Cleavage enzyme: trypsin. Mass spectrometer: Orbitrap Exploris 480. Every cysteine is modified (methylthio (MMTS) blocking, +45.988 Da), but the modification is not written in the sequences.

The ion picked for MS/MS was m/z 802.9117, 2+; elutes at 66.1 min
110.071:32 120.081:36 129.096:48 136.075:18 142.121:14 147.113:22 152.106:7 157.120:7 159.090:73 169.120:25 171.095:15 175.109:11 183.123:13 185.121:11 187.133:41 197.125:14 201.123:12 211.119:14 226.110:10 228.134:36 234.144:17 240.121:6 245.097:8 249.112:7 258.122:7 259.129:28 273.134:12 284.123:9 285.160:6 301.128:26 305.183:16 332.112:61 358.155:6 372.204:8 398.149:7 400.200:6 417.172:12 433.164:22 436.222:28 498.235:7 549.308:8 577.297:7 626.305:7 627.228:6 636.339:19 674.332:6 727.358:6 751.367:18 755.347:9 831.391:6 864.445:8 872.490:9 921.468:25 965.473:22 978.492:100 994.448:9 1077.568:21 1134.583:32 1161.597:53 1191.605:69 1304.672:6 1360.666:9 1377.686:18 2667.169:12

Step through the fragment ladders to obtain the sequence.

Precursor m/z 802.9117 at 2+ works out to 1603.809 Da neutral mass.

Starting from water plus a proton (19.018), the y series reads from the C-terminus:
y1 147.113: +128.095 = K
y2 234.144: +87.031 = S
y3 305.183: +71.039 = A
y4 436.222: +131.039 = M
y5 549.308: +113.086 = L/I
y6 636.339: +87.031 = S
y7 751.367: +115.028 = D
y8 864.445: +113.078 = L/I
y9 921.468: +57.023 = G
y10 978.492: +57.024 = G
y11 1077.568: +99.076 = V
y12 1134.583: +57.015 = G
y13 1191.605: +57.022 = G
y14 1377.686: +186.081 = W
From the final y ion to the whole peptide (MH+): 227.13 = a gap that may be A + R, or L/I + N, or Q + V (this step gives no order)

So far the sequence reads <gap 227.13>WGGVGGLDSLMASK, with masses in place of the unread parts. Leu and Ile weigh the same, so both are written L.

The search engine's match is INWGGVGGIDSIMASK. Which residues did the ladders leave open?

227.13: IN, 227.127 by calculation
Its calculated mass is 1603.803 Da, and the precursor gives 1603.809.

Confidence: near certain
Fragment ions: 978.492 = y10; 159.090 = imm W; 1191.605 = y13; 228.134 = b2; 1134.583 = y12; 436.222 = y4; 301.128 = int(NW); 921.468 = y9; 147.113 = y1; 1077.568 = y11; 636.339 = y6; 751.367 = y7; 1377.686 = y14; 234.144 = y2; 305.183 = y3; 201.123 = int(SI); 273.134 = int(NW-CO); 1360.666 = y14-NH3; 549.308 = y5; 864.445 = y8; 400.200 = int(WGGV)